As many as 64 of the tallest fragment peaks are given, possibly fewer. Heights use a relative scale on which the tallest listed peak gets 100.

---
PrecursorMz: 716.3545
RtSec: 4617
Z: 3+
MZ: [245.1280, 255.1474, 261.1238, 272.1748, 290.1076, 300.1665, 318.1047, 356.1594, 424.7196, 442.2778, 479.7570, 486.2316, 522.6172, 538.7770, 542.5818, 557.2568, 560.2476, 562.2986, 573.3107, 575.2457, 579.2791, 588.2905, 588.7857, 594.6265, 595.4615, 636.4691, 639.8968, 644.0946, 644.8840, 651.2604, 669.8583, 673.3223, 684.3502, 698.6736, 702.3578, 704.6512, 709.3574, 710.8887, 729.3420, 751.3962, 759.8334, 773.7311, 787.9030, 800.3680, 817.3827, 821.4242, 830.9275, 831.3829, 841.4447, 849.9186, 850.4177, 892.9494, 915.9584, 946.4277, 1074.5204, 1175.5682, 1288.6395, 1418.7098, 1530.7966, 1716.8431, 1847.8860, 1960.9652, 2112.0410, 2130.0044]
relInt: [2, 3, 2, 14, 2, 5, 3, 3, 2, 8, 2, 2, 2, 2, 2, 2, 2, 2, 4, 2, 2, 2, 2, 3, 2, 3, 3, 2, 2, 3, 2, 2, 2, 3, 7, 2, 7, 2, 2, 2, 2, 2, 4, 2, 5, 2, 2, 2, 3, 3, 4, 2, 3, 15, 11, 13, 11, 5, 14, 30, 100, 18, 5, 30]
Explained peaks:
y4: 442.2778
y5 +M: 573.3107
y6 +E: 702.3578
y7 +D: 817.3827
y8 +E: 946.4277
y9 +K: 1074.5204
y10 +T: 1175.5682
y10²⁺: 588.2905
y11 +L: 1288.6395
y12²⁺ +E: 709.3574
y13 +I: 1530.7966
y15 +GE: 1716.8431
y16 +M: 1847.8860
y17 +I: 1960.9652
b2 +WI: 300.1665
y6-H2O: 684.3502
y7-NH3: 800.3680
y10-H2O²⁺: 579.2791
y15-H2O²⁺: 849.9186
y15-NH3²⁺: 850.4177
a2: 272.1748
Suggested sequence: WIMGEIELTKEDEMPIGR - 99%
Modifications: none | Calculated mass: 2146.0439 Da | Precursor error: -1.0 ppm | Intensity explained: 67% | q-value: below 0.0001 | Protein: Receptor-type tyrosine-protein phosphatase F (LOC106569653, A0ABM3CV27) | Location: 275-292 | Observed mass: 2146.042 Da | Order taken from the database: G4-E5, P15-R18

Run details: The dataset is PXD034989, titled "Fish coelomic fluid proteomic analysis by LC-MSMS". Digestion was done with trypsin. These spectra were measured on timsTOF Pro.